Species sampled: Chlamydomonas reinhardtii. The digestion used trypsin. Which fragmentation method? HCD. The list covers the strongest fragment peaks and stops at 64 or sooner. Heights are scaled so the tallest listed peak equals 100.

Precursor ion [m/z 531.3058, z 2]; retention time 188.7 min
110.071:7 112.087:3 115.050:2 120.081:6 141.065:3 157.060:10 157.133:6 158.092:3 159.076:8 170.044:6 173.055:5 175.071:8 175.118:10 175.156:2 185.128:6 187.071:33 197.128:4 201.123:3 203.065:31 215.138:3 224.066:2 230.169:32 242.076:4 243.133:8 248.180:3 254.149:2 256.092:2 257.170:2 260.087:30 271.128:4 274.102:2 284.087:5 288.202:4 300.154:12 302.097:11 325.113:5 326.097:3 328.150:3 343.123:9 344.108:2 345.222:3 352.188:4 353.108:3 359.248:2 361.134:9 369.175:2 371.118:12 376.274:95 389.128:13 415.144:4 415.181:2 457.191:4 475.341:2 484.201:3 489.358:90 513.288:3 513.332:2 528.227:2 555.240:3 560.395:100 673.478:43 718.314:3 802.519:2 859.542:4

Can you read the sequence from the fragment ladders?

A neutral mass of 1060.597 Da follows from the precursor at m/z 531.3058 with charge 2+.

y ions: C-terminus first, starting mass water plus a proton (19.018):
y1 376.274: +357.256 = K(+229.16)
y2 489.358: +113.084 = L/I
y3 560.395: +71.037 = A
y4 673.478: +113.083 = L/I
y5 802.519: +129.041 = E
y6 859.542: +57.023 = G
Spacing between the final y ion and MH+: 202.06 = a gap that could be A + M, or D + S

b series (read from the N-terminus; start 1.007, a proton):
b2 203.065: +202.058 = a gap that could be A + M, or D + S
b3 260.087: +57.022 = G
b4 389.128: +129.041 = E

So far the sequence reads [gap 202.058]GELALK(tmt), with masses in place of the unread parts. L is written for L/I.

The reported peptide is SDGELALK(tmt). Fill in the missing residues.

202.058: SD, 202.059 by calculation
Peptide mass: 1060.597 Da (calculated).

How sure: almost certain
What each peak is: 157.133: int(LA-CO); 159.076: int(GE-CO); 173.055: int(DG); 175.071: a2; 185.128: int(LA); 187.071: int(GE); 203.065: b2; 215.138: int(EL-CO); 230.169: tag ion; 242.076: b3-H2O; 243.133: int(EL); 260.087: b3; 284.087: int(DGE-H2O); 300.154: int(GEL); 302.097: int(DGE); 359.248: y1-NH3; 361.134: a4; 371.118: b4-H2O; 376.274: y1; 389.128: b4; 415.181: int(DGEL); 484.201: b5-H2O; 489.358: y2; 555.240: b6-H2O; 560.395: y3; 673.478: y4; 802.519: y5; 859.542: y6